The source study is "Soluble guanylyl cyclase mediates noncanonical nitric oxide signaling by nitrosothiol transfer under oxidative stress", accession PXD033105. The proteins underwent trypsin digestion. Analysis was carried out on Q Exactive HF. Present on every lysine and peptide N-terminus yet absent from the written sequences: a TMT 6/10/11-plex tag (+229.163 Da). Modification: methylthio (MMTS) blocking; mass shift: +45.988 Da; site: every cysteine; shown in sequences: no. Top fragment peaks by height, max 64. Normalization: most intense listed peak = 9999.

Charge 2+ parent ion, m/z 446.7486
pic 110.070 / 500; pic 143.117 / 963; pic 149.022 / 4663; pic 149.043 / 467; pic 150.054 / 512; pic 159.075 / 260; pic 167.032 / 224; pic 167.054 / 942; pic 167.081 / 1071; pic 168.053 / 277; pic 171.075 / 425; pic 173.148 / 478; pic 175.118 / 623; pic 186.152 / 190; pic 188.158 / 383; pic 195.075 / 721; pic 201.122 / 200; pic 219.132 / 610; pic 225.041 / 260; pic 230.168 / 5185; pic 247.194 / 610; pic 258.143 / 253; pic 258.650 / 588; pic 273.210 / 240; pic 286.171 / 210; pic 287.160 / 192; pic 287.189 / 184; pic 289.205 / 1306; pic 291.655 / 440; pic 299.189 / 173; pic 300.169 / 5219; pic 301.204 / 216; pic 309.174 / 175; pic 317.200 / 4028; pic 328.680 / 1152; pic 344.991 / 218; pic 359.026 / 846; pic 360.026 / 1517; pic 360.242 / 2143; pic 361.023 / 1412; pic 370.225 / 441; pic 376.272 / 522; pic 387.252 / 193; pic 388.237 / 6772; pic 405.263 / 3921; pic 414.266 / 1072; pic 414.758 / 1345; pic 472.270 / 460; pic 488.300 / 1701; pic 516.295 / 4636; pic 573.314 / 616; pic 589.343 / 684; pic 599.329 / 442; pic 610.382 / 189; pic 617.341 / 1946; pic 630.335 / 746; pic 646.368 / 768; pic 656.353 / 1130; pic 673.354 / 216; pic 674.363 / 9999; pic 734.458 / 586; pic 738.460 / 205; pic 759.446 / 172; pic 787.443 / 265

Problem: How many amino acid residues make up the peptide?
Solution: 7 residues in total.

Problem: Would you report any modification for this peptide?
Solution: No, there is none to report.

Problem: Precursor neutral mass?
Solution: 891.483 Da, found by subtracting 1.00728 from the m/z and multiplying the difference by 2.

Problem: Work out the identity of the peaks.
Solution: 159.075 (int TG), 201.122 (y2-H2O), 219.132 (y2), 230.168 (tag ion), 258.143 (y3-H2O), 289.205 (a1), 317.200 (b1), 360.242 (a2), 370.225 (b2-H2O), 388.237 (b2), 488.300 (a3), 516.295 (b3), 589.343 (a4), 599.329 (b4-H2O), 617.341 (b4), 646.368 (a5), 656.353 (b5-H2O), 674.363 (b5), 759.446 (a6), 787.443 (b6)

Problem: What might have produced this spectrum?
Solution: SAQTGLS, confident

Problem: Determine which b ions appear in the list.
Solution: b1, b2, b3, b4, b5 and b6.

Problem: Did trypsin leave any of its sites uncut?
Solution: None present.